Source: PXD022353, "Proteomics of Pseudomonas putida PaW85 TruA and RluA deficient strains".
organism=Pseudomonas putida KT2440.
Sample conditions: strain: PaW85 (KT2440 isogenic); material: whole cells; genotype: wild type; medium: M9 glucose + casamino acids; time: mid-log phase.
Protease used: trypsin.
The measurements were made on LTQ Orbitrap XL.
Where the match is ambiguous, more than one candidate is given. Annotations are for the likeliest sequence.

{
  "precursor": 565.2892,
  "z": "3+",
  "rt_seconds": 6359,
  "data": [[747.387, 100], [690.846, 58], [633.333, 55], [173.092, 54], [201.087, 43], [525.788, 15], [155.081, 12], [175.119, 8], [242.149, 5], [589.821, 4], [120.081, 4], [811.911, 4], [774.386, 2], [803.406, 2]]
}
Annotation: y1 (175.119); y9^2+ (525.788); y10^2+ (589.821); y11^2+ (633.333); y12^2+ (690.846); y13^2+ (747.387); y14^2+ (811.911); b2 (201.087); a2 (173.092)
Plausible peptides:
1) AELDSQGYRVESLAR [0.99]
Modified residues: none; Formula: C71H116N22O26; Precursor error: +1.6 ppm; Backbone bonds with an ion: 7 of 14; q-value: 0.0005; From protein: Xanthine phosphoribosyltransferase (xpt, Q88CB6); Organism: Pseudomonas putida; Order taken from the database: G7-A14